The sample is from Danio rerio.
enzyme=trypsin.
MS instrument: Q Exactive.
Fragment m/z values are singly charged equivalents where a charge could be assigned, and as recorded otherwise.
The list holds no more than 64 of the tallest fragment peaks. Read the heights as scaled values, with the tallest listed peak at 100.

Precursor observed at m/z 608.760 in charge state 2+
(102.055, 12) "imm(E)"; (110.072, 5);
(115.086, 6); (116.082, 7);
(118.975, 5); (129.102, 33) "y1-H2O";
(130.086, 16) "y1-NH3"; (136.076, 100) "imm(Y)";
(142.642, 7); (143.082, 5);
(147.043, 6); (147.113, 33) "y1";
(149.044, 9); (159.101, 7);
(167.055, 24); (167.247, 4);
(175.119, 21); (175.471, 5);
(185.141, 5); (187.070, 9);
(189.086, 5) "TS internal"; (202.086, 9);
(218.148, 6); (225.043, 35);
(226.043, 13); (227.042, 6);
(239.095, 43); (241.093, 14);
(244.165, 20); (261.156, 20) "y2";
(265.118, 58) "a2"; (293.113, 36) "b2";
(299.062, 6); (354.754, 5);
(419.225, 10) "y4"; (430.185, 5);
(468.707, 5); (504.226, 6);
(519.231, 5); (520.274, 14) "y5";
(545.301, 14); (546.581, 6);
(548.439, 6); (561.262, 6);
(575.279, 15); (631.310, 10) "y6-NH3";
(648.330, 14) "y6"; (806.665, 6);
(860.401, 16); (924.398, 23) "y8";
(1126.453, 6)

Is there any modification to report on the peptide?
Yes, the peptide bears oxidation on M4.

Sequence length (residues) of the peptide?
10 residues long.

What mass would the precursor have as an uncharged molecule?
It comes to 1215.505 Da, via (m/z − 1.00728) × 2.

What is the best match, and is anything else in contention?
YEEM[Oxidation]QTSANK 0.99

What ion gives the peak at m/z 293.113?
Peak at m/z 293.113, assigned b2: the first 2 residues (YE), charge 1+.

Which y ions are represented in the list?
y1, y2, y4, y5, y6 and y8.